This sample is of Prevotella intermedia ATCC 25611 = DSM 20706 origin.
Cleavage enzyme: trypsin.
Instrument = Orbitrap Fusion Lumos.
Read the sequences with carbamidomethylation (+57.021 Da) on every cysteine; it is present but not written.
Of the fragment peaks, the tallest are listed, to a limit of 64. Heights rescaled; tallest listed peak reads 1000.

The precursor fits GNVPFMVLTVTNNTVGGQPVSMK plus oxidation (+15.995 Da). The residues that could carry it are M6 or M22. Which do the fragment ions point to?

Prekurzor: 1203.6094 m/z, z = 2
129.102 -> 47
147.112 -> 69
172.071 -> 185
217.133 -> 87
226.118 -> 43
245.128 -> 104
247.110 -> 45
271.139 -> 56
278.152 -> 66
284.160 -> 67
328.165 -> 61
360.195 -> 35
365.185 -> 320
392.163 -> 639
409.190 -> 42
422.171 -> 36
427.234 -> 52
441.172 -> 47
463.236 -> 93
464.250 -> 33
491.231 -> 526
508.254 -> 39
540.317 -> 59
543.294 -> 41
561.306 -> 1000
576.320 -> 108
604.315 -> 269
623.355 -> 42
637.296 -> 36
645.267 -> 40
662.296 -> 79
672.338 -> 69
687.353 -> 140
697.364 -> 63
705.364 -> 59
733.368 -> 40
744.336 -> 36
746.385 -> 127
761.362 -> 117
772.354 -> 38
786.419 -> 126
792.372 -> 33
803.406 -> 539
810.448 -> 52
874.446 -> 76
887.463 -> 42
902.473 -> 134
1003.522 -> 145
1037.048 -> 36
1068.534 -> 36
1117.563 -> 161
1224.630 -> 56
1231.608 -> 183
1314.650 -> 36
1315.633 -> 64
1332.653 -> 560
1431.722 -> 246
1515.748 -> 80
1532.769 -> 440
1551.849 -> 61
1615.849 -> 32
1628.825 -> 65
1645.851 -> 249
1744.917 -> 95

With the modification on M6 there is a fit to y5 at 561.306, y8 at 803.406 and y13 at 1332.653; with it on M22 there is not. Localized to M6: GNVPFM[+15.9949]VLTVTNNTVGGQPVSMK.

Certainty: confident, 99%
Ion assignments: y1 at 147.112 | y2 at 278.152 | y3 at 365.185 | y4 at 464.250 | y5 at 561.306 | y7 at 746.385 | y8 at 803.406 | y9 at 902.473 | y10 at 1003.522 | y11 at 1117.563 | y12 at 1231.608 | y13 at 1332.653 | y14 at 1431.722 | y15 at 1532.769 | y16 at 1645.851 | y17 at 1744.917 | y20++ at 1068.534 | b2 at 172.071 | b3 at 271.139 | b6 at 662.296 | b7 at 761.362 | b8 at 874.446 | y1-H2O at 129.102 | y5-H2O at 543.294 | y6-NH3 at 672.338 | y13-H2O at 1314.650 | y13-NH3 at 1315.633 | y15-NH3 at 1515.748 | y16-NH3 at 1628.825 | b6-NH3 at 645.267 | b7-CH4SO at 697.364 | b7-NH3 at 744.336 | b8-CH4SO at 810.448 | a7 at 733.368 | int. PF-CO at 217.133 | int. QP at 226.118 | int. PF at 245.128 | int. M[+15.9949]V at 247.110 | int. PVS at 284.160 | int. M[+15.9949]VL at 360.195 | int. PFM[+15.9949] at 392.163 | int. VPFM[+15.9949] at 491.231 | int. PFM[+15.9949]VL at 604.315 | int. PFM[+15.9949]VLT at 705.364